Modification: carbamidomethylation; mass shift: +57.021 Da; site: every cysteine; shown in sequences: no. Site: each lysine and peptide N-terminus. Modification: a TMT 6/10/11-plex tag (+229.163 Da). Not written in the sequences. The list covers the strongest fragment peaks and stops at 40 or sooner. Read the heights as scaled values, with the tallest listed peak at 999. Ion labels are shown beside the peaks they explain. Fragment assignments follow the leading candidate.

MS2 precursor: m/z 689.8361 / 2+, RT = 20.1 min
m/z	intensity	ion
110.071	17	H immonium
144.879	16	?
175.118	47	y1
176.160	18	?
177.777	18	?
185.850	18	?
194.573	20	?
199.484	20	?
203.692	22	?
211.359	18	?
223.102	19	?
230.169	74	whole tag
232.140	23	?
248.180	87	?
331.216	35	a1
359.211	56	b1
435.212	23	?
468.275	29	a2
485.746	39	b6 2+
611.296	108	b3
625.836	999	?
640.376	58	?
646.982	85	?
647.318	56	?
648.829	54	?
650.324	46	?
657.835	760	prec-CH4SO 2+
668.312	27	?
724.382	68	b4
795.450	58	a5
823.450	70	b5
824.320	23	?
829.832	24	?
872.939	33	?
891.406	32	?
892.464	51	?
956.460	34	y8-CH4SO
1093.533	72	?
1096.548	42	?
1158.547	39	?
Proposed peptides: {"EHDLVM[Oxidation]SM[Oxidation]R": "90%"}
Modified residues: oxidation on M6 and oxidation on M8
Error: -0.5 ppm
Matched intensity: 42%
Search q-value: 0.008
From protein: Fatty acid synthase (FASN, A0ABI7YDG3)
Protein's organism: Felis catus
Stretches of unproven order: H2-D3, S7-M8

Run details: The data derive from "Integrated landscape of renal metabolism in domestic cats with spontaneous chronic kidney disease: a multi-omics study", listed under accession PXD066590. The analysed material came from Felis catus. The sample: material: kidney cortex. Enzymatic digestion was performed using trypsin. Mass spectrometer: Orbitrap Fusion Lumos.